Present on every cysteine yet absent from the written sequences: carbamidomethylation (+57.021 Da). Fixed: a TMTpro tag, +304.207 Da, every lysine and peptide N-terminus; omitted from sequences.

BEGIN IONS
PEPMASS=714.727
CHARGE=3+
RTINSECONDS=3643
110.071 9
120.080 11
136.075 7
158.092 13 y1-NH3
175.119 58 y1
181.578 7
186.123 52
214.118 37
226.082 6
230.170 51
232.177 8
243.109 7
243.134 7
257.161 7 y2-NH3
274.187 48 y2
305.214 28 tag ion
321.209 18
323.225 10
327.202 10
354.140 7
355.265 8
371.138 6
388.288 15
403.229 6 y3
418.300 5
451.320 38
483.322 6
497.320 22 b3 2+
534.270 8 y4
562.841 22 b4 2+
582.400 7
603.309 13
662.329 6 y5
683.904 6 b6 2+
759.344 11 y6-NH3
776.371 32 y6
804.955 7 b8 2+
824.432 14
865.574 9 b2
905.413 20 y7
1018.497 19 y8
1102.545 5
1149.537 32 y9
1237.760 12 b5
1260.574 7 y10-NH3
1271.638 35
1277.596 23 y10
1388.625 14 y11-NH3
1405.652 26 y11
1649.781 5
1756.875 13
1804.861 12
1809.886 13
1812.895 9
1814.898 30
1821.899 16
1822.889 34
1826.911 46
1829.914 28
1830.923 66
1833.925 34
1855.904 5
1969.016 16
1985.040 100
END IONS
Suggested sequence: KQQMLENQMEVR
Match confidence: firm
PTMs: only the fixed ones
Molecular formula: C78[13C]14H158N22[15N]4O27S2
Backbone bonds with an ion: 11 of 11
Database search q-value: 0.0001
Protein's organism: Mus musculus
Precursor neutral mass: 2141.159 Da

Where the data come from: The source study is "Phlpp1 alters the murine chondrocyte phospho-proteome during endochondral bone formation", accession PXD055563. Biological source: Mus musculus. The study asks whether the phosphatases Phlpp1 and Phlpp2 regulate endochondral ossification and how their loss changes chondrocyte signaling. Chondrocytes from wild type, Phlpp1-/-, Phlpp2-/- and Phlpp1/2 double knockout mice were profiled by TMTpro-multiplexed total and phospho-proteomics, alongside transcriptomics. Conditions of this sample: material: chondrocytes; extract: total protein (unenriched); fraction: 08. The proteins were cleaved with trypsin. Which instrument? Orbitrap Fusion Lumos.